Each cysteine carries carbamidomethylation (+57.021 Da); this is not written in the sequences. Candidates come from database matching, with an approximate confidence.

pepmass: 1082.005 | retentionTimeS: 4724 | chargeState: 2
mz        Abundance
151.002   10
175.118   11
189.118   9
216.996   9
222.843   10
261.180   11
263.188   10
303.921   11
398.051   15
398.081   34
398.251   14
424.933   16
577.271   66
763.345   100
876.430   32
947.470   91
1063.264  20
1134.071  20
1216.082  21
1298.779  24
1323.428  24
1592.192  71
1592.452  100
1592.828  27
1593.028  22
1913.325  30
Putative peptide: [Gln->pyro-Glu]-QVFDTGNEQTIAIWGGSSNR, probability 90%
Modified residues: cyclisation to pyroglutamate on the N-terminus; Elemental formula: C93H139N27O33; Share of listed intensity explained: 37%; Precursor neutral mass: 2161.995 Da; Residues the ladder does not order: Q1-I11, G15-N19
Annotation: [(175.12, "y1"), (577.27, "y6"), (763.35, "y7"), (876.43, "y8"), (947.47, "y9")]

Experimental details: Source species: Schistosoma mansoni. Digest: trypsin. For these measurements the instrument was Q Exactive HF.